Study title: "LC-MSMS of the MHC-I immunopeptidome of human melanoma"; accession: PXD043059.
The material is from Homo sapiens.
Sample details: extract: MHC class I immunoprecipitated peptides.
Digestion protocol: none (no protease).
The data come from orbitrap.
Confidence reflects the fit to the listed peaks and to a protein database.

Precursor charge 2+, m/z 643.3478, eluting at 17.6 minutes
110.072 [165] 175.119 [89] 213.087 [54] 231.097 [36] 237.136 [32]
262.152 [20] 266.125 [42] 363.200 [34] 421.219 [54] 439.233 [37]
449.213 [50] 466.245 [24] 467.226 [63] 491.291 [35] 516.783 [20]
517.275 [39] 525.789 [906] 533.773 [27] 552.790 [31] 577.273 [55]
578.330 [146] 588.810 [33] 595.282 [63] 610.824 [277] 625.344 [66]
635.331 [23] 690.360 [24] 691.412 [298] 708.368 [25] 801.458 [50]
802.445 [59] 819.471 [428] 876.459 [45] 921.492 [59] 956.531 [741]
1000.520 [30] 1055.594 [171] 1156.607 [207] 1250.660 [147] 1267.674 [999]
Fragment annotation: 110.072: imm H; 175.119: y1; 213.087: b2-H2O; 231.097: b2; 237.136: internal-VH; 262.152: y2; 266.125: internal-HQ; 363.200: y3; 439.233: a4; 449.213: b4-H2O; 466.245: internal-TVHQ; 467.226: b4; 491.291: y4; 577.273: b5-H2O; 578.330: y5; 595.282: b5; 690.360: b6-H2O; 691.412: y6; 708.368: b6; 801.458: y7-H2O; 802.445: y7-NH3; 819.471: y7; 956.531: y8; 1055.594: y9
ID: ETVHQLSKTSR
ID confidence: 0.99
Modified residues: none
Elemental formula: C53H92N18O19
Calculated monoisotopic mass: 1284.6786 Da
Precursor error: +1.9 ppm
Share of listed intensity explained: 48%
Bond coverage: 9 of 10
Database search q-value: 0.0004
Protein match: Spectrin beta chain, non-erythrocytic 1 (SPTBN1, Q01082)
Protein positions: 1646-1656
Taxon: Homo sapiens
Observed mass: 1284.681 Da
Order not shown by the fragments: E1-T2